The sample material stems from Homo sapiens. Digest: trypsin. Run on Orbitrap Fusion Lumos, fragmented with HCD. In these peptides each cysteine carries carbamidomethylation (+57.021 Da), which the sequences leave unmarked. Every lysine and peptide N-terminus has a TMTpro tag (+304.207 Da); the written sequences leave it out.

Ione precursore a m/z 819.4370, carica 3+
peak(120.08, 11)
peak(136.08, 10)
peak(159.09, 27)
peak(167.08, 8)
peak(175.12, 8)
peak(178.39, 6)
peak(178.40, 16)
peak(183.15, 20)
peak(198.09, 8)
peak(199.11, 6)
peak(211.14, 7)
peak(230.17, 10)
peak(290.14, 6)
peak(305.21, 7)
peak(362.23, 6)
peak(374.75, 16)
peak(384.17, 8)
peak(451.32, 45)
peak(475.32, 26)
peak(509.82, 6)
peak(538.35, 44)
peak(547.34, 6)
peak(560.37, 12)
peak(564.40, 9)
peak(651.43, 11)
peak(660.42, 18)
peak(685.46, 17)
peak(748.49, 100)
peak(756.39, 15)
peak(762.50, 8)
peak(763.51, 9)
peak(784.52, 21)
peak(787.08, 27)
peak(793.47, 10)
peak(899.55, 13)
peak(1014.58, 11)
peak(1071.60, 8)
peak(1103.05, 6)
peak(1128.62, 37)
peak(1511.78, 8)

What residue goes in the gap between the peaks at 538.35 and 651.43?
Observed 113.08, residue mass 113.08, matched to leucine or isoleucine (L/I).

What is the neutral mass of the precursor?
(m/z − 1.00728) × 3 = 2455.289 Da.

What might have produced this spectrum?
- GLPLVDDGGWNT(+79.97)VPISK (prob. 0.99)

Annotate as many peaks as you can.
- y4, 748.49
- y1, 451.32
- y2, 538.35
- b9, 1128.62
- W immonium, 159.09
- b2, 475.32
- b5, 784.52
- internal LP-CO, 183.15
- b4, 685.46
- y4(2+), 374.75
- b6, 899.55
- y3, 651.43
- b7, 1014.58
- b8, 1071.60
- b12-H3PO4, 1511.78
- whole tag, 305.21
- internal LP, 211.14
- b1, 362.23

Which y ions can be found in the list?
y1, y2, y3 and y4.

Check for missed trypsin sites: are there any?
Missed sites: 0.

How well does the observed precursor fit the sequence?
From the calculated m/z, 819.4409, an error of -4.8 ppm follows.